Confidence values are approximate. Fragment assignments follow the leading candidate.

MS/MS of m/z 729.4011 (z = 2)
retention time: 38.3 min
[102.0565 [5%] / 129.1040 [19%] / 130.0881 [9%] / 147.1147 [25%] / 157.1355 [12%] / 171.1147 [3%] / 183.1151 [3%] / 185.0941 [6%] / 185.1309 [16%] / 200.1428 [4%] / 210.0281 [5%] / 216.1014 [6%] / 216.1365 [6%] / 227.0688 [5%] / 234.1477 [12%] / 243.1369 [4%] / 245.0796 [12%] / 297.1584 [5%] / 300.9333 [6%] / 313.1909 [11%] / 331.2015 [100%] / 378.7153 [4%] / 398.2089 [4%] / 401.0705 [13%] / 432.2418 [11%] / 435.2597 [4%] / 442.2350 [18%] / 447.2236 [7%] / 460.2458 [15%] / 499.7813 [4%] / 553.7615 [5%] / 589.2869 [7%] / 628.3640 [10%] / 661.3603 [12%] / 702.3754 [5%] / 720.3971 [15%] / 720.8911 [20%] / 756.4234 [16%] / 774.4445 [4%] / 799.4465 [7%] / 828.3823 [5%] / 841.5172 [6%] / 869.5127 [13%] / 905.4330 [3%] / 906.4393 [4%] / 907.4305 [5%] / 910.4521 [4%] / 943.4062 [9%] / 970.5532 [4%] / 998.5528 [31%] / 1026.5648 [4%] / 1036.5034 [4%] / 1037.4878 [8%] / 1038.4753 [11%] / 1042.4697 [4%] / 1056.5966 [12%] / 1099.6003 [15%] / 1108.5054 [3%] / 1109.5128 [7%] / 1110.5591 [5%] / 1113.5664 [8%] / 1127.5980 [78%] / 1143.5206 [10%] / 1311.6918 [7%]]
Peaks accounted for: 147.1147 y1 +K, 234.1477 y2 +S, 331.2015 y3 +P, 460.2458 y4 +E, 589.2869 y5 +E, 702.3754 y6 +I, 1026.5648 y9 +PVQ, 432.2418 b3 +RFQ, 628.3640 b5 +PV, 756.4234 b6 +Q, 378.7153 b6 2+, 869.5127 b7 +I, 435.2597 b7 2+, 998.5528 b8 +E, 499.7813 b8 2+, 1127.5980 b9 +E, 1311.6918 b11 +PS, 129.1040 y1-H2O, 130.0881 y1-NH3, 216.1365 y2-H2O, 313.1909 y3-H2O, 442.2350 y4-H2O, 841.5172 a7, 970.5532 a8, 1099.6003 a9, 720.3971 parent-H2O 2+, 720.8911 parent-NH3 2+, 185.0941 int(PS), 243.1369 int(IE), 102.0565 imm. E
Best candidate: RFQPVQIEEPSK
Chance of being right: 0.99
PTMs: none
Formula: C65H104N18O20
Matched intensity: 68%
Order not fixed by the main ion series: R1-Q3, P4-V5
Another precursor seems to contribute: NTVTVDSYGSGMAR (2+, m/z 729.35): 216.1014 b2, 828.3823 y8, 943.4062 y9, 1042.4697 y10, 1143.5206 y11

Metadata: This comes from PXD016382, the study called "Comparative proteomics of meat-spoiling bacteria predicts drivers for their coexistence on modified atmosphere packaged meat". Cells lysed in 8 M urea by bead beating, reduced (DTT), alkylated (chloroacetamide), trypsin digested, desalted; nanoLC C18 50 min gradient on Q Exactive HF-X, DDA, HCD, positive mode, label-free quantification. Sample conditions: material: bacterial cells; medium: meat simulation medium; time: exponential growth phase. Enzyme: trypsin. The instrument was Q Exactive HF-X, and the fragmentation method was HCD.